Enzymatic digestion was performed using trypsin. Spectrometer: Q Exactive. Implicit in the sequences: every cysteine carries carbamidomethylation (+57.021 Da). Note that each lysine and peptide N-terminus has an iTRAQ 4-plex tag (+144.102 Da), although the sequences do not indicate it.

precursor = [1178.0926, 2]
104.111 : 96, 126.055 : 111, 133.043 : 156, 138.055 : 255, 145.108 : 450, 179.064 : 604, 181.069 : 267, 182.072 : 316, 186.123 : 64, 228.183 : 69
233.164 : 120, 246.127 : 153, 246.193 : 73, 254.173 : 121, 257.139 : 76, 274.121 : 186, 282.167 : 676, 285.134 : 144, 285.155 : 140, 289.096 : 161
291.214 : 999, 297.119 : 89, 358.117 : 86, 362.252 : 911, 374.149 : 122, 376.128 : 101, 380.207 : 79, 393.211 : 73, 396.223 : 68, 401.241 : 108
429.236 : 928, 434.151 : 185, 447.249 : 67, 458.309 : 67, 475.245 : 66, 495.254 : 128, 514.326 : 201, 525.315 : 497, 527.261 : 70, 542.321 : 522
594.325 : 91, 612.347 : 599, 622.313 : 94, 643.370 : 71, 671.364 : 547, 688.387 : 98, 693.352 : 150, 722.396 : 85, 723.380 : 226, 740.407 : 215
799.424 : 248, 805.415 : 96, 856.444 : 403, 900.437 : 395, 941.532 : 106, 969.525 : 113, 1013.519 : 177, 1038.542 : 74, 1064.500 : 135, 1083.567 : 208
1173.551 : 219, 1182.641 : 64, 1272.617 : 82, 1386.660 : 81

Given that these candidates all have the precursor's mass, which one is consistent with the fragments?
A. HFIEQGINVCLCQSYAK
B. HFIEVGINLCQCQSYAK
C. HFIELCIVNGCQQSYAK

Answer: A

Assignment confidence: 99%
Peak assignments: 133.043 [immonium C(cam)] | 145.108 [whole tag] | 246.127 [internal-CL-CO] | 254.173 [a1] | 274.121 [internal-CL] | 282.167 [b1] | 285.155 [internal-GIN] | 289.096 [internal-CQ] | 291.214 [y1] | 358.117 [internal-CQS-H2O] | 362.252 [y2] | 374.149 [internal-NVC] | 376.128 [internal-CQS] | 401.241 [a2] | 429.236 [b2] | 434.151 [internal-CLC] | 514.326 [a3] | 525.315 [y3] | 542.321 [b3] | 612.347 [y4] | 643.370 [a4] | 671.364 [b4] | 722.396 [y5-H2O] | 723.380 [y5-NH3] | 740.407 [y5] | 799.424 [b5] | 856.444 [b6] | 900.437 [y6] | 941.532 [a7] | 969.525 [b7] | 1013.519 [y7] | 1083.567 [b8] | 1173.551 [y8] | 1182.641 [b9] | 1272.617 [y9] | 1386.660 [y10]